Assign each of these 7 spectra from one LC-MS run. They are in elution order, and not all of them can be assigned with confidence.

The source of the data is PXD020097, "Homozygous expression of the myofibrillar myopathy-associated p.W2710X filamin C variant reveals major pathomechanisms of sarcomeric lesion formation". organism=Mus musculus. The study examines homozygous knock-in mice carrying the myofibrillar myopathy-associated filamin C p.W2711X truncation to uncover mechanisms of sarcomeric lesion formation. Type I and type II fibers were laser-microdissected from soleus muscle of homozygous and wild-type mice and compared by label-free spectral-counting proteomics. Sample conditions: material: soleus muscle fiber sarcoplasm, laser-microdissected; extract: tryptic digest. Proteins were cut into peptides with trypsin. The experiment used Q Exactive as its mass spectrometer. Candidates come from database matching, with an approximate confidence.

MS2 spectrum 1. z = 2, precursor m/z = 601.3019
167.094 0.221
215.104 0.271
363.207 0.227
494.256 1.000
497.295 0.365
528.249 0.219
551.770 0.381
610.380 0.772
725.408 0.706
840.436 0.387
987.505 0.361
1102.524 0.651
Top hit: VDFDDIH[+57.0215]RK
Estimated confidence: 0.70
Fragment assignments: b2 (215.104), y5^2 (363.207), y7^2 (494.256), y3 (497.295), b8^2 (528.249), y8^2 (551.770), y4 (610.380), y5 (725.408), y6 (840.436), y7 (987.505), y8 (1102.524)

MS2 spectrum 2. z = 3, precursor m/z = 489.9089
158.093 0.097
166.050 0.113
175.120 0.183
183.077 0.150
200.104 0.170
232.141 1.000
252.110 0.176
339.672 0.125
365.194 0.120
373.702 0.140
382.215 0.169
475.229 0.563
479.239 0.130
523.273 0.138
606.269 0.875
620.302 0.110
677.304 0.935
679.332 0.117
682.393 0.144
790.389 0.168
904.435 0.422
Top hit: AQINHNIAMQN[+0.9840]GR
Estimated confidence: 0.99
Calculated monoisotopic mass: 1466.7048 Da; Error: +0.0 ppm
Fragment assignments: y1-17 (158.093), y1 (175.120), b2-17 (183.077), b2 (200.104), y2 (232.141), int NH (252.110), b6^2 (339.672), int INH (365.194), y4 (475.229), int INHN (479.239), y5 (606.269), y6 (677.304), y7 (790.389), y8 (904.435)

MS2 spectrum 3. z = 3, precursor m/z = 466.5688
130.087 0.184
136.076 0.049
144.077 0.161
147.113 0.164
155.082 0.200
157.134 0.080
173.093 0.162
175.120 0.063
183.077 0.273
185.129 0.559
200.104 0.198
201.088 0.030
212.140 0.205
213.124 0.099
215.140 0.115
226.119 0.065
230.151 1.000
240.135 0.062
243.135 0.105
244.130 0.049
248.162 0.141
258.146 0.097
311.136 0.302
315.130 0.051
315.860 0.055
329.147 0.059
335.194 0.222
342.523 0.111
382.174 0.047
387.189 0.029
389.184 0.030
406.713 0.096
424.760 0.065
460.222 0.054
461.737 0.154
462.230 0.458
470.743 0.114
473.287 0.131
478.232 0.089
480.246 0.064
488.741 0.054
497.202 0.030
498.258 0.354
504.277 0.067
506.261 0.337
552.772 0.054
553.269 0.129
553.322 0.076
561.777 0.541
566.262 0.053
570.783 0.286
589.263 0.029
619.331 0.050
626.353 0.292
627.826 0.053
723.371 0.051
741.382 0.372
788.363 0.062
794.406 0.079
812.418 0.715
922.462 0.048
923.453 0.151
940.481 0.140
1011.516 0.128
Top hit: [+57.0215]-SLEAQADKYSTK
Estimated confidence: 0.75
Fragment assignments: y1-17 (130.087), imm Y (136.076), y1 (147.113), int EA-28 (173.093), int EA-18 (183.077), int AQ (200.104), int EA (201.088), int LE-28 (215.140), a2 (230.151), b2-18 (240.135), int LE (243.135), int DK (244.130), y2 (248.162), b2 (258.146), int EAQ-18 (311.136), int QAD (315.130), int EAQ (329.147), y3 (335.194), b3 (387.189), y7^2 (406.713), y8-18^2 (461.737), y8-17^2 (462.230), y8^2 (470.743), int ADKY (478.232), y4-18 (480.246), y4 (498.258), y9^2 (506.261), y10-18^2 (561.777), y10^2 (570.783), y5 (626.353), y6-18 (723.371), y6 (741.382), y7-18 (794.406), y7 (812.418), y8-18 (922.462), y8-17 (923.453), y8 (940.481), y9 (1011.516)

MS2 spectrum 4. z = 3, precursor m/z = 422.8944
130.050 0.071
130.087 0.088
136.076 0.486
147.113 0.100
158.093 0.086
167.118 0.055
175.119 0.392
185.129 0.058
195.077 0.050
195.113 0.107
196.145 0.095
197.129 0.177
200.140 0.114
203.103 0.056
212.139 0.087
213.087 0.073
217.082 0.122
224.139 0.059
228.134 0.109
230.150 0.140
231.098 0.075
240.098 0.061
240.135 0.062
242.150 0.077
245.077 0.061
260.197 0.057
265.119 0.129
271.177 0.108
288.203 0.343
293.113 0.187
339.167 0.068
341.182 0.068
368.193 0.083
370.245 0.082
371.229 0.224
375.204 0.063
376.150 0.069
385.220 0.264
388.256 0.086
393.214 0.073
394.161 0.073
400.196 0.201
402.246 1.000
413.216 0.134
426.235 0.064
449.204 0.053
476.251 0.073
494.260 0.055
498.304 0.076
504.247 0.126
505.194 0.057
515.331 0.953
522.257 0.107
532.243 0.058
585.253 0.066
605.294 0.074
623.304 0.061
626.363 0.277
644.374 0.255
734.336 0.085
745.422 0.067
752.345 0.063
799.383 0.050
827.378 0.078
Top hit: TKYETELNLR
Estimated confidence: 0.90
Calculated monoisotopic mass: 1265.6616 Da; Error: -0.2 ppm
Fragment assignments: imm Y (136.076), y1-17 (158.093), y1 (175.119), int LN-28 (200.140), int ET-28 (203.103), b2-18 (212.139), int ET-18 (213.087), int LN (228.134), b2 (230.150), int ET (231.098), int YE-28 (265.119), y2-17 (271.177), y2 (288.203), int YE (293.113), b3-18 (375.204), int YET-18 (376.150), y3-17 (385.220), b3 (393.214), int YET (394.161), y3 (402.246), a4 (494.260), y4-17 (498.304), b4-18 (504.247), y4 (515.331), b4 (522.257), b5-18 (605.294), b5 (623.304), y5-18 (626.363), y5 (644.374), b6-18 (734.336), y6 (745.422), b6 (752.345)

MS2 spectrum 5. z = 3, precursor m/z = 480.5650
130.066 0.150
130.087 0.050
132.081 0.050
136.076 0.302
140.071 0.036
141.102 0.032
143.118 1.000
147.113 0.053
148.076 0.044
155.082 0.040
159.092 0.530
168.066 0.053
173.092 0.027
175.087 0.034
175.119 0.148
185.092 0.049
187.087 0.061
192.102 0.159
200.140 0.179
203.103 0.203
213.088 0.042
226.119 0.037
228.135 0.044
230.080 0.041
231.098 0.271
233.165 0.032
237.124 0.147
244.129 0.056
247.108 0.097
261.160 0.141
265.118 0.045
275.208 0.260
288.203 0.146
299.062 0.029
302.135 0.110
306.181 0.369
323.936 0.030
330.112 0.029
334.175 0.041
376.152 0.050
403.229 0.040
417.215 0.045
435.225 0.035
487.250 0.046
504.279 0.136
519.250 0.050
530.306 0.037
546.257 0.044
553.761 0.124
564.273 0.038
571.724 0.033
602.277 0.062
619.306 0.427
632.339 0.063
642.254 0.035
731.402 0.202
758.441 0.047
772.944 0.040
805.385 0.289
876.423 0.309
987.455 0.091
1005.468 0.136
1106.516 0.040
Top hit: [+57.0215]-LYTEAWDNDKK
Estimated confidence: 0.75
Fragment assignments: y1-17 (130.087), imm Y (136.076), a1 (143.118), y1 (147.113), imm W (159.092), int TE-28 (203.103), int TE-18 (213.088), int DN (230.080), int TE (231.098), int YT-28 (237.124), y4-17^2 (244.129), int YT-18 (247.108), int YT (265.118), y2 (275.208), int TEA (302.135), a2 (306.181), b2 (334.175), b3-18 (417.215), b3 (435.225), y4-17 (487.250), y4 (504.279), b4-18 (546.257), y9^2 (553.761), b4 (564.273), y5-17 (602.277), y5 (619.306), y6 (805.385), y7 (876.423), y8-18 (987.455), y8 (1005.468), y9 (1106.516)

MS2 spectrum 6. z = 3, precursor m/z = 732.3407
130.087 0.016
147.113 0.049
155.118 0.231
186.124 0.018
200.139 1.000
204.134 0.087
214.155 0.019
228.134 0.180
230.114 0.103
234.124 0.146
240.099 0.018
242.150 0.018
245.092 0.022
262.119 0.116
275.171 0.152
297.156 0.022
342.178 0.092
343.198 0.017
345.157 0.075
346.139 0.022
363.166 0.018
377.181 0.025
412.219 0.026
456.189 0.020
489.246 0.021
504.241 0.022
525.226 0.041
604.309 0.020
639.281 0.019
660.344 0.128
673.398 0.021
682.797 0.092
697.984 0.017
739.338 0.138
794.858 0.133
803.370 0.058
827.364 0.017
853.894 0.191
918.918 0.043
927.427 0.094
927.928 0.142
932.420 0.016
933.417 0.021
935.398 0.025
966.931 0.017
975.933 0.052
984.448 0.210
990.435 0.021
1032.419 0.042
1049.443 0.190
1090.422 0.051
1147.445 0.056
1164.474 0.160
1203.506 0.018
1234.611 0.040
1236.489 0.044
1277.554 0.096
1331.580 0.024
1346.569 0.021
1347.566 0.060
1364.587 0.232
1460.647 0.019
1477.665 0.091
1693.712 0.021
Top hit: [+57.0215]-GINFTQLSIDNC[+57.0215]DRNDAGK
Estimated confidence: 0.70
Fragment assignments: y1-17 (130.087), y1 (147.113), y2-18 (186.124), a2 (200.139), y2 (204.134), int QL-28 (214.155), b2 (228.134), int TQ (230.114), int NF-28 (234.124), int QL (242.150), int NF (262.119), y3 (275.171), b3 (342.178), int TQL (343.198), int NFT-18 (345.157), int NFT (363.166), int FTQ (377.181), b4 (489.246), y5 (504.241), y9^2 (525.226), y11^2 (639.281), y6 (660.344), y12^2 (682.797), y13^2 (739.338), y14-17^2 (794.858), y14^2 (803.370), y15^2 (853.894), y16-17^2 (918.918), y16^2 (927.427), y16^2 13C (927.928), y8 (935.398), y17-17^2 (975.933), y17^2 (984.448), y9-17 (1032.419), y9 (1049.443), y10-17 (1147.445), y10 (1164.474), y11 (1277.554), y12-18 (1346.569), y12-17 (1347.566), y12 (1364.587), y13-17 (1460.647), y13 (1477.665)

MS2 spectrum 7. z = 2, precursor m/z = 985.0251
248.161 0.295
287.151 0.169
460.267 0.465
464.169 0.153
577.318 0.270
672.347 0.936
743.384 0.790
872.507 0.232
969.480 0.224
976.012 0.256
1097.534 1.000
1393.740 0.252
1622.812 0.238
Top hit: [+57.0215]-FRVPDAPEQPVVTEVTK
Estimated confidence: 0.70
Fragment assignments: y2 (248.161), b3 (460.267), y5 (577.318), b5 (672.347), b6 (743.384), y8 (872.507), b8 (969.480), parent-18^2 (976.012), b9 (1097.534), b14 (1622.812)